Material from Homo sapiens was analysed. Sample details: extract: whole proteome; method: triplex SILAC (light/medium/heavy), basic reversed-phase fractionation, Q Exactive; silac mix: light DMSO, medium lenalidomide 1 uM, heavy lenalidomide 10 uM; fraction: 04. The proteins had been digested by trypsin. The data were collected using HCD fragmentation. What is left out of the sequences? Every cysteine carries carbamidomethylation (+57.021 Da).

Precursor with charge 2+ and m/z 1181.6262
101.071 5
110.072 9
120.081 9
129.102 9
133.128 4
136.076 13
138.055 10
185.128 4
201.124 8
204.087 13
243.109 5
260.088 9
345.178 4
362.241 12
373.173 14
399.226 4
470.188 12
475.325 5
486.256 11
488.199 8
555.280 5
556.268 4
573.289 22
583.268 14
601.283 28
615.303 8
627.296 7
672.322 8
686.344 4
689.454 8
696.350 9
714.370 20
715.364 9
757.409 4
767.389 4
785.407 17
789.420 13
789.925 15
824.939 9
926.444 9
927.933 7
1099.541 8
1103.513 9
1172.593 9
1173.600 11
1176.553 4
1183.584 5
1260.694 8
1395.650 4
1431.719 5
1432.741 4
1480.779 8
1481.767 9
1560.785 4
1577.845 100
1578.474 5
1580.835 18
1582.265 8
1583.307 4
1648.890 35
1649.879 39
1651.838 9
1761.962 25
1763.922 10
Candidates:
#1 EVSDGIIAPGYEEEALTILSKK [high]
Modified residues: none | Intensity explained: 59% | Protein match: Bifunctional purine biosynthesis protein ATIC (ATIC, P31939) | Taxon: Homo sapiens | Neutral mass: 2361.238 Da
Peak annotations: 129.102 [y1-18], 136.076 [imm(Y)], 185.128 [int(IA)], 201.124 [a2], 260.088 [int(SDG)], 362.241 [y3], 373.173 [int(SDGI)], 399.226 [int(DGII)], 470.188 [b5-18], 475.325 [y4], 488.199 [b5], 573.289 [a6], 583.268 [b6-18], 601.283 [b6], 689.454 [y6], 696.350 [b7-18], 714.370 [b7], 757.409 [a8], 767.389 [b8-18], 785.407 [b8], 789.420 [y14(2+)], 789.925 [y14(2+) 13C], 824.939 [y15(2+)], 1260.694 [y11], 1480.779 [y13], 1577.845 [y14], 1648.890 [y15], 1761.962 [y16]